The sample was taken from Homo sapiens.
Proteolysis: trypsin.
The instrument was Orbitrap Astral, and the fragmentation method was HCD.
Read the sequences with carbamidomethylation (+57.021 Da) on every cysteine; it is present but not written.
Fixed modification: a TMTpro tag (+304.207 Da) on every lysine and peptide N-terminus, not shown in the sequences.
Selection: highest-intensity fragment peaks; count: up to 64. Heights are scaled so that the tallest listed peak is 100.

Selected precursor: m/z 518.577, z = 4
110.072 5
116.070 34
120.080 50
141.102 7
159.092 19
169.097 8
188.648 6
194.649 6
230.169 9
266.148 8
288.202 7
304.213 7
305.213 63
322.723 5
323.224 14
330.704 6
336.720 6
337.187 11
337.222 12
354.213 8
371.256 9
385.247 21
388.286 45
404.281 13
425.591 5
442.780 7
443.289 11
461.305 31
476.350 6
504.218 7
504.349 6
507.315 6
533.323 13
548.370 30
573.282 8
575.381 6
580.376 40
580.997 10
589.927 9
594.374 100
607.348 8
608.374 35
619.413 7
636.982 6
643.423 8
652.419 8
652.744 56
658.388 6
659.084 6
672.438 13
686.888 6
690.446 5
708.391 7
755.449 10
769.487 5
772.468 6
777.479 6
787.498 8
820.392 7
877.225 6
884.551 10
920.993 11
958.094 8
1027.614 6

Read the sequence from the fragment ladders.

The precursor's neutral mass is 2070.279 Da, given m/z 518.577 and charge 4+.

With water plus a proton (19.018) as the starting point, the y ladder from the C-terminus reads:
y1 116.070: +97.052 = P
y2 548.370: +432.300 = K(+304.21)
y3 619.413: +71.043 = A
y4 690.446: +71.033 = A
y5 787.498: +97.052 = P
y6 884.551: +97.053 = P
Between the last y ion and the whole peptide (MH+): 1186.74 = an open gap

Starting from a proton (1.007), the b series reads from the N-terminus:
b1 404.281: +403.274 = V with the terminal +304.21
b2 461.305: +57.024 = G
b3 608.374: +147.069 = F
b4 755.449: +147.075 = F

b 755.449 plus y 884.551 differs from the neutral mass plus two protons by 432.29 = K(+304.21)

The peptide comes out as VGFFKPPAAKP, calculated mass 2070.281 Da.

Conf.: 99%
Matched peaks: 116.070 = y1; 120.080 = imm(F); 141.102 = int PA-CO; 169.097 = int PA; 266.148 = int PPA; 305.213 = whole tag; 337.187 = int PPAA; 404.281 = b1; 442.780 = y6^2; 443.289 = b2-H2O; 461.305 = b2; 476.350 = int AK-CO; 504.349 = int AK; 548.370 = y2; 575.381 = int AAK; 580.376 = a3; 594.374 = b5^2; 608.374 = b3; 619.413 = y3; 652.744 = b10^3; 672.438 = y4-H2O; 690.446 = y4; 755.449 = b4; 769.487 = int PPAAK; 787.498 = y5; 884.551 = y6